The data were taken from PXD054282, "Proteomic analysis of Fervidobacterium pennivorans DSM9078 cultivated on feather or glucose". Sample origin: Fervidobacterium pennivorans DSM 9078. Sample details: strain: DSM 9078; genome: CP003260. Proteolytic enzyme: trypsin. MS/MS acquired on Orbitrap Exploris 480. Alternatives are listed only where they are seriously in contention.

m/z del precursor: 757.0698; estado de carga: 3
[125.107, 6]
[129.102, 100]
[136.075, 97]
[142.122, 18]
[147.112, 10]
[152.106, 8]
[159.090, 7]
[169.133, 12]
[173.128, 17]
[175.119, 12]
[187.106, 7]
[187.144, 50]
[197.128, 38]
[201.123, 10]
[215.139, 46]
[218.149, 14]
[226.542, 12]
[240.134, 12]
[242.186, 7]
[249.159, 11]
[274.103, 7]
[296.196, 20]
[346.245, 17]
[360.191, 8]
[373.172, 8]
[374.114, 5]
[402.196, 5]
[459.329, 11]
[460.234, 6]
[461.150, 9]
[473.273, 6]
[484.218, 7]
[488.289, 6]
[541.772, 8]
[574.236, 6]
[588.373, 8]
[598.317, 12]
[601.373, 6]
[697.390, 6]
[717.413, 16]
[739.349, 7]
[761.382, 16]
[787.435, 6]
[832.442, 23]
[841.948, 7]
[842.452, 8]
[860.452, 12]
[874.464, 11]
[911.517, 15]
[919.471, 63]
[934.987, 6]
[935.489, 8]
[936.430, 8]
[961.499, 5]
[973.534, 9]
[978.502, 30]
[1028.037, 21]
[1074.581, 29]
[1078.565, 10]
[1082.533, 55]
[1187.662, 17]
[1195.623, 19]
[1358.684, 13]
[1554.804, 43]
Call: LTVSGEKPVYLYSDEELKAK - very strong
Modified residues: none; Molecular formula: C103H165N23O34; Mass error: -0.6 ppm; Intensity explained: 81%; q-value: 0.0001; Source protein: DNA gyrase subunit B (gyrB, H9UCD7); Protein positions: 541-560; Neutral mass: 2268.188 Da
Annotation: 129.102 = y1-H2O, 136.075 = imm. Y, 919.471 = y8, 1082.533 = y9, 187.144 = a2, 215.139 = b2, 1554.804 = y13, 197.128 = b2-H2O, 978.502 = y17++, 1074.581 = b10, 832.442 = y7, 1028.037 = y18++, 296.196 = b3-H2O, 1195.623 = y10, 346.245 = y3, 1187.662 = b11, 717.413 = y6, 911.517 = b9, 218.149 = y2, 1358.684 = y11, 598.317 = y10++, 459.329 = y4, 1078.565 = y19++, 147.112 = y1, 201.123 = y2-NH3, 461.150 = SDEE internal, 360.191 = PVY internal, 842.452 = y14++ iso1, 588.373 = y5, 541.772 = y9++, 935.489 = y16++ iso1, 373.172 = VSGE internal, 841.948 = y14++, 187.106 = VS internal, 274.103 = SGE internal, 242.186 = LK internal, 460.234 = y8++, 488.289 = KPVY internal, 697.390 = b7-H2O, 473.273 = PVYL internal, 934.987 = y16++, 402.196 = SGEK internal